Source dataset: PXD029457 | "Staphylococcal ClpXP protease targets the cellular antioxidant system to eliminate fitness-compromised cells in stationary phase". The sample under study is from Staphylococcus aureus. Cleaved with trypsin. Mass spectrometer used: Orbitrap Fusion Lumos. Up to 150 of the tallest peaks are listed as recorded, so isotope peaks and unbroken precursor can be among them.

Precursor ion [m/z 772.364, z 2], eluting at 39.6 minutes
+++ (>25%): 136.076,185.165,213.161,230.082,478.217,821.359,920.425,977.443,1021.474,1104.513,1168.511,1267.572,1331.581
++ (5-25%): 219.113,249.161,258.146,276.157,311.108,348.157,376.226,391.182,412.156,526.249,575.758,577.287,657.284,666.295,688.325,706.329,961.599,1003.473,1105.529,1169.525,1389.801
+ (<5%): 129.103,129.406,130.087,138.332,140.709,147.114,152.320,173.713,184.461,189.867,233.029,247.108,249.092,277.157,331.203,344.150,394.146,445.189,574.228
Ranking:
1. VLYM[Oxidation]TVDEVSDEK, probability 99%
Calculated monoisotopic mass: 1542.7123 Da; Share of listed intensity explained: 82%
Peak labels:
129.10 → y1-H2O
130.09 → y1-NH3
136.08 → Y immonium
147.11 → y1
185.17 → a2
213.16 → b2
249.09 → int. M[Oxidation]T
249.16 → int. LY-CO
258.15 → y2-H2O
276.16 → y2
277.16 → int. LY
311.11 → int. YM[Oxidation]
344.15 → int. VDE
376.23 → b3
391.18 → y3
394.15 → int. YM[Oxidation]T-H2O
412.16 → int. YM[Oxidation]T
478.22 → y4
575.76 → y10-H2O^2
577.29 → y5
657.28 → y11-H2O^2
666.30 → y11^2
688.33 → y6-H2O
706.33 → y6
821.36 → y7
920.43 → y8
1003.47 → y9-H2O
1021.47 → y9
1104.51 → y10-CH4SO
1168.51 → y10
1169.53 → y10 isotope
1267.57 → y11-CH4SO
1331.58 → y11